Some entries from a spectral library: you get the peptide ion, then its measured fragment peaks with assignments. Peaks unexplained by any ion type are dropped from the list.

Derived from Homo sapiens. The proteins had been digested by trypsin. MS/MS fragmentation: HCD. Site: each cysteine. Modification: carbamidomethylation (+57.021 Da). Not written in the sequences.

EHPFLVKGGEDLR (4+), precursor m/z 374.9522
BEGIN PEAKS
102.0549:9 a1
110.0713:27 imm. H
120.0809:34 imm. F
158.0914:8 y1-NH3
175.1188:68 y1
249.0976:61 b2-H2O
267.1083:35 b2
271.1743:7 y2-NH3
288.2023:100 y2
346.1483:13 b3-H2O
364.1614:7 b3
372.1875:7 internal KGGE
378.7031:10 y7-H2O²⁺
387.7074:20 y7²⁺
403.2300:21 y3
437.2406:9 y8²⁺
483.2323:8 a4
493.2189:27 b4-H2O
511.2278:11 b4
606.3017:11 b5-H2O
628.3018:22 y6-H2O
646.3137:48 y6
END PEAKS
ID confidence: 0.99

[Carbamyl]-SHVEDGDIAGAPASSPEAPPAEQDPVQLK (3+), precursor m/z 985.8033
BEGIN PEAKS
141.1023:7 internal AP-CO
147.1129:8 y1
157.1339:6 internal IA-CO
169.0976:12 internal AP
185.1285:9 internal IA
227.1031:12 internal PE
240.1340:6 internal APA
260.1974:4 y2
298.1399:31 internal PEA
300.1561:12 internal DIA
343.1623:6 internal PASS
371.2292:7 y3-NH3
395.1932:4 internal PEAP
512.7206:6 b10²⁺
548.2396:8 b11²⁺
569.2587:11 internal PASSPE
584.3756:21 y5
611.3278:100 y11²⁺
638.2792:11 internal PPAEQD
646.8469:10 y12²⁺
759.8937:26 y14²⁺
783.2896:10 b7
896.3748:17 b8
930.9713:20 y18²⁺
931.4731:27 y18²⁺ isotope
1024.4344:19 b10
1095.4714:75 b11
1124.5953:13 y10
1221.6495:75 y11
1263.5570:7 b13
1292.6815:3 y12
1419.6106:3 b15-H2O
1420.6030:3 b15-H2O isotope
1421.7362:6 y13
1437.6232:15 b15
1518.7819:28 y14
1734.7485:9 b18
1735.7579:12 b18 isotope
END PEAKS
ID confidence: 0.99